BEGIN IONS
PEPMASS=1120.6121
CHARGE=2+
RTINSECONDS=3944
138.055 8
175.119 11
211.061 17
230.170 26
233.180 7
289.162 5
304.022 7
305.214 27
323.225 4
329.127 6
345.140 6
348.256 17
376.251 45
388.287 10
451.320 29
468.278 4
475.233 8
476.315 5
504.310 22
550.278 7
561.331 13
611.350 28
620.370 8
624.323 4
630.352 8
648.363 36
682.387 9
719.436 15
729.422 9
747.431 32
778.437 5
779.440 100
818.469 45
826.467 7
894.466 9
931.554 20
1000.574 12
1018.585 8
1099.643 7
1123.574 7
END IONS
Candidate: [+304.2071]-AQGSVALSVTQDPAC[+57.0215]K[+304.2071]
Conf.: 99%
Competing matches: none found
PTMs: a TMTpro tag on the N-terminus, carbamidomethylation on C15 and a TMTpro tag on K16
Monoisotopic mass: 2239.2128 Da
Error: -1.4 ppm
Neutral mass: 2239.210 Da
Residues whose order the peaks leave open: T10-Q11
Peak annotations: y1 451.320, y2 611.350, y3 682.387, y4 779.440, y5 894.466, y7 1123.574, b1 376.251, b2 504.310, b3 561.331, b4 648.363, b5 747.431, b6 818.469, b7 931.554, b8 1018.585, b4-H2O 630.352, b5-H2O 729.422, b8-H2O 1000.574, b9-H2O 1099.643, a1 348.256, a2 476.315, a4 620.370, a5 719.436, PAC[+57.0215] internal 329.127, TQD internal 345.140, cleaved tag 305.214

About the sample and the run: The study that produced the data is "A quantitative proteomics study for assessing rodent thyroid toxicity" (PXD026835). organism=Rattus norvegicus. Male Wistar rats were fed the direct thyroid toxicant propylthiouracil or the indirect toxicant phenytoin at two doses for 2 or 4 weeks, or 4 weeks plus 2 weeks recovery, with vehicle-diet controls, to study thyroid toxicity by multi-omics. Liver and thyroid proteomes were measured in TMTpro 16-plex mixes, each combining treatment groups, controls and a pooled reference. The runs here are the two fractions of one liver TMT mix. Recorded for this sample: strain: Wistar (RjHan:WI), male; material: liver; fraction: 2. Digest: trypsin. Setup: Q Exactive HF, HCD.